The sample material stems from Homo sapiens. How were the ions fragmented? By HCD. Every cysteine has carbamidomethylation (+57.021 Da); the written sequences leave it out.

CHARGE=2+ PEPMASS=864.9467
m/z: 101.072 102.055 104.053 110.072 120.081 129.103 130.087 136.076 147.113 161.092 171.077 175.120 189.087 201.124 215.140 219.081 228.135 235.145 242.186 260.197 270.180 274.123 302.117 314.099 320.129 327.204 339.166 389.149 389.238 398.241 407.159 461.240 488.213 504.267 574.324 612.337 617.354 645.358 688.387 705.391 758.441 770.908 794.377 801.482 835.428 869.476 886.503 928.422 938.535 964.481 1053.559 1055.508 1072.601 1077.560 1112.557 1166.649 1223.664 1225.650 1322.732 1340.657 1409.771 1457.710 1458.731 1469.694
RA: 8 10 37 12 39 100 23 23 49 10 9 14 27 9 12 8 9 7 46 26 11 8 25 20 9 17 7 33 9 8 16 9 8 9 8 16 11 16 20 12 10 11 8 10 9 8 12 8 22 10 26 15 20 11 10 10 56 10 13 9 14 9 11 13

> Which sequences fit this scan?
1. STMSVGIDHLALDEIK (prob. 99%)

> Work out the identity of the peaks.
102.055 (immonium E) | 104.053 (immonium M) | 110.072 (immonium H) | 129.103 (y1-H2O+) | 130.087 (y1-NH3+) | 147.113 (y1+) | 161.092 (a2+) | 171.077 (b2-H2O+) | 189.087 (b2+) | 219.081 (internal-MS) | 242.186 (y2-H2O+) | 260.197 (y2+) | 270.180 (internal-VGI) | 302.117 (b3-H2O+) | 320.129 (b3+) | 389.149 (b4-H2O+) | 389.238 (y3+) | 407.159 (b4+) | 488.213 (b5-H2O+) | 504.267 (y4+) | 612.337 (y11++) | 617.354 (y5+) | 688.387 (y6+) | 705.391 (y13++) | 770.908 (y14++) | 801.482 (y7+) | 928.422 (b9+) | 938.535 (y8+) | 1053.559 (y9+) | 1112.557 (b11+) | 1166.649 (y10+) | 1223.664 (y11+) | 1322.732 (y12+) | 1340.657 (b13+) | 1409.771 (y13+) | 1469.694 (b14+)

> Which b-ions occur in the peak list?
b2, b3, b4, b9, b11, b13 and b14.

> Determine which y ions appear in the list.
y1, y2, y3, y4, y5, y6, y7, y8, y9, y10, y11, y12, y13 and y14.

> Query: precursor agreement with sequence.
m/z calculated: 864.9455. Resulting error: +1.4 ppm.

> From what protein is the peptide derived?
Glyoxylate reductase/hydroxypyruvate reductase (GRHPR, Q9UBQ7), residues 79 to 94.